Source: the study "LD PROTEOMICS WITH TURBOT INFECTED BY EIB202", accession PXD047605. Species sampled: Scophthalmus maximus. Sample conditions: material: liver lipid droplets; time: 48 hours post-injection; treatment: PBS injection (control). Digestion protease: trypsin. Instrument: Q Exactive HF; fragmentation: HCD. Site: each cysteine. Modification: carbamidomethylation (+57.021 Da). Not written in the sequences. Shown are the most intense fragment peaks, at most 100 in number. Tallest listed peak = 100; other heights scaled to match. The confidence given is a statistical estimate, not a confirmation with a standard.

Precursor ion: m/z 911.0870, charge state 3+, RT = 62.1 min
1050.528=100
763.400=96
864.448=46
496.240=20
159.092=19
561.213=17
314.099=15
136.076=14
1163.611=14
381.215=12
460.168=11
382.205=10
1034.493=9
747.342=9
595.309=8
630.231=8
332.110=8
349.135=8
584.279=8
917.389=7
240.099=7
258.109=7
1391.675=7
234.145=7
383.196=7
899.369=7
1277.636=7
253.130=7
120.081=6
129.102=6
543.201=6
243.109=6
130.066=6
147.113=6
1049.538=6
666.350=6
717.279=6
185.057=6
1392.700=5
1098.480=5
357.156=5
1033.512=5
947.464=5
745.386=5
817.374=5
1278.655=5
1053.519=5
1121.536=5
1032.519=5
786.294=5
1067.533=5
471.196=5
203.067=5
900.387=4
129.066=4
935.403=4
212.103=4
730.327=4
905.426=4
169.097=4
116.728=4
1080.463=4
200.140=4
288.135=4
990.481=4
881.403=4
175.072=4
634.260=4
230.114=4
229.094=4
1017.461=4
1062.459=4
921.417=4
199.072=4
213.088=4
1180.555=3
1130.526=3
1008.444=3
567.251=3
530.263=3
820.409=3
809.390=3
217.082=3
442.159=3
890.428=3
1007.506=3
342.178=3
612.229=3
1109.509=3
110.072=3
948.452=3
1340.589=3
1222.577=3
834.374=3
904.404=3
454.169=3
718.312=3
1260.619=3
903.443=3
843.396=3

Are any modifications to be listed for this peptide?
No reportable modification.

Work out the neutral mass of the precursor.
Taking the proton mass 1.00728 off the m/z and then multiplying by 3 gives 2730.239 Da.

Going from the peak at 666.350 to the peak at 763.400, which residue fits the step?
The two peaks differ by 97.050; this matches proline (P), residue mass 97.053.

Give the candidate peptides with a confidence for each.
1. DSEQTSSSLYNQNNIWTPAVDFSK [99%]

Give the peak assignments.
1050.53 is y9, 763.40 is y7, 864.45 is y8, 496.24 is y4, 159.09 is Imm-W, 561.21 is b5, 314.10 is b3-H2O, 136.08 is Imm-Y, 1163.61 is y10, 381.22 is y3, 460.17 is b4, 382.21 is y7²⁺, 595.31 is y5, 630.23 is b6-H2O, 332.11 is b3, 917.39 is b9-H2O, 240.10 is internal-EQ-H2O, 258.11 is internal-EQ, 234.15 is y2, 383.20 is internal-PAVD, 120.08 is Imm-F, 129.10 is y1-H2O, 543.20 is b5-H2O, 243.11 is internal-NQ, 147.11 is y1, 666.35 is y6, 185.06 is b2-H2O, 745.39 is y7-H2O, 1032.52 is y9-H2O, 471.20 is internal-NQNN, 203.07 is b2, 935.40 is b9, 212.10 is internal-QT-H2O, 169.10 is internal-PA, 288.14 is internal-WT, 990.48 is y17-NH3²⁺, 175.07 is a2, 230.11 is internal-QT, 229.09 is internal-NN, 199.07 is internal-SE-H2O, 530.26 is internal-PAVDF, 217.08 is internal-SE, 442.16 is b4-H2O, 890.43 is y15-NH3²⁺, 342.18 is internal-NNI, 1260.62 is y11-NH3

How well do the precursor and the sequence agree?
Against the calculated m/z of 911.0876, the error is -0.6 ppm.

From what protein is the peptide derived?
Amine oxidase (F2P81_014458, A0A6A4SJ03), residues 1888 to 1911 (not unique: other genes encoding it, 1).

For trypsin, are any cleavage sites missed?
No site was missed.